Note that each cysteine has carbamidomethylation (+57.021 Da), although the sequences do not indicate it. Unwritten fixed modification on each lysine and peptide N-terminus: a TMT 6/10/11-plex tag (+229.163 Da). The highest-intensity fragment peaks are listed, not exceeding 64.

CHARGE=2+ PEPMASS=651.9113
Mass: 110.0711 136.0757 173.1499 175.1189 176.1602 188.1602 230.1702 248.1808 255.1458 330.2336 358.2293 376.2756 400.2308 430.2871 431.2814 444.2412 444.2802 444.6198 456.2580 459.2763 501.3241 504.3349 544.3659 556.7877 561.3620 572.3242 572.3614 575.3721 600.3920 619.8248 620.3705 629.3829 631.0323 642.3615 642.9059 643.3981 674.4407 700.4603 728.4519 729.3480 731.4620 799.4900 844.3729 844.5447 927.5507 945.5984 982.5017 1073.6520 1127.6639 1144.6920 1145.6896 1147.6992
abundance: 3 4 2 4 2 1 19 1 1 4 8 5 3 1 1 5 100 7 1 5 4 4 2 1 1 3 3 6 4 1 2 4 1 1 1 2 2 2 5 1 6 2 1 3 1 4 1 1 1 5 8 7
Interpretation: QTLGVAQK 0.99
Mods: only the fixed ones
Theoretical neutral mass: 1301.8073 Da
Precursor mass error: +0.6 ppm
Explained intensity: 33%
Backbone bonds with an ion: 7 of 7
Taxon: Rattus norvegicus
Residues the ladder does not order: none
Fragment ions:
230.1702 intact tag
358.2293 b1
575.3721 y3
731.4620 y5
728.4519 b5
459.2763 b2
376.2756 y1
330.2336 a1
945.5984 y7
629.3829 b4
504.3349 y2
572.3614 b3
844.5447 y6
799.4900 b6
700.4603 a5
544.3659 a3
643.3981 precursor-NH3^2
674.4407 y4
431.2814 a2
927.5507 b7
642.9059 precursor-H2O^2

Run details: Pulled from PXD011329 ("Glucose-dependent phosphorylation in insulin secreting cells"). The biological source of the sample is Rattus norvegicus. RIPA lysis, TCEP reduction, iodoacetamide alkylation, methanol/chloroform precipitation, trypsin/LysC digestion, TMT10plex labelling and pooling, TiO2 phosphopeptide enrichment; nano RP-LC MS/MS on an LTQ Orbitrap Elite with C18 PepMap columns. The sample: strain: INS-1E; material: cell lysate; medium: Krebs-Ringer bicarbonate HEPES buffer; multiplexed conditions: high glucose 16.7 mM and low glucose 2.5 mM at 5, 30 and 60 min. Protease for the digest: trypsin. Measurements were performed with LTQ Orbitrap Elite as the instrument.